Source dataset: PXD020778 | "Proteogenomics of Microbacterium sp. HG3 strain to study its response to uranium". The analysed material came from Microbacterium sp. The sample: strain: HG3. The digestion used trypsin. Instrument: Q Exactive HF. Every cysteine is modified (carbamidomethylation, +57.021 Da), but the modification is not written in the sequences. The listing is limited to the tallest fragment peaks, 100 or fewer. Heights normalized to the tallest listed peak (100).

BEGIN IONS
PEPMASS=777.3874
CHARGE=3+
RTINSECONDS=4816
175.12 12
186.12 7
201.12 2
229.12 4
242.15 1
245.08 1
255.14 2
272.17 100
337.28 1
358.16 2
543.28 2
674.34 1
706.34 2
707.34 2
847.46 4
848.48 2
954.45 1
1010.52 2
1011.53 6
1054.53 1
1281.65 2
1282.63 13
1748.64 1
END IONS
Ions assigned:
* 175.12 = y1+ +R
* 272.17 = y2+ +P
* 186.12 = y3++ +V
* 245.08 = b2+ +DE
* 255.14 = y2-NH3+
* 201.12 = EV-CO internal
* 229.12 = EV internal
Proposed sequence: DEVRSVM[Oxidation]SVFDETLYTAVPR (confidence 50%); alternatively SQAARGNDQATVDVALEADRSR (confidence 10%)
Observed mass: 2329.140 Da